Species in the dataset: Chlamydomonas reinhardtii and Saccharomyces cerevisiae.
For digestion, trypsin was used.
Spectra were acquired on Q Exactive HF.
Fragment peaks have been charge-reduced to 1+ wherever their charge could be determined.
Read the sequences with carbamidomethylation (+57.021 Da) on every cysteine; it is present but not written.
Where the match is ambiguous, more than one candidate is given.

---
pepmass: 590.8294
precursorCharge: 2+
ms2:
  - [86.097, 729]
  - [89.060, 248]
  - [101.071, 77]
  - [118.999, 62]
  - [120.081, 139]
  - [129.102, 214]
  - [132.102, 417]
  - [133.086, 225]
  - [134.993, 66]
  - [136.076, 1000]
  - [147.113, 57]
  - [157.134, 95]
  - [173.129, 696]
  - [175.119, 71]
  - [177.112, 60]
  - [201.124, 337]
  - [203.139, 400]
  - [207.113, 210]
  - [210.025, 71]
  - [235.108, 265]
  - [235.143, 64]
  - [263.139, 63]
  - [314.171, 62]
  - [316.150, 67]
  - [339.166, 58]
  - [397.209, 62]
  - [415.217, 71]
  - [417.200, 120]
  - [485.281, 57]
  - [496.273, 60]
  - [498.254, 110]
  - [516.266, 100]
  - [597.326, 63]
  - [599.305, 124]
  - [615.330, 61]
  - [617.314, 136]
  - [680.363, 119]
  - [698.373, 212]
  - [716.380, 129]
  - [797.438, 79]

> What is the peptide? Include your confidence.
  TVTSLDVVYAL - very strong

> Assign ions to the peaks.
ion	m/z
imm(L/I)	86.097
y1	132.102
imm(Y)	136.076
a2	173.129
b2	201.124
y2	203.139
internal-YA-CO	207.113
internal-YA	235.108
internal-VY-CO	235.143
internal-VY	263.139
internal-DVV	314.171
internal-SLD	316.150
internal-SLDV	415.217
internal-TSLD	417.200
b6-H2O	599.305
b6	617.314
b7-H2O	698.373
b7	716.380
b8-H2O	797.438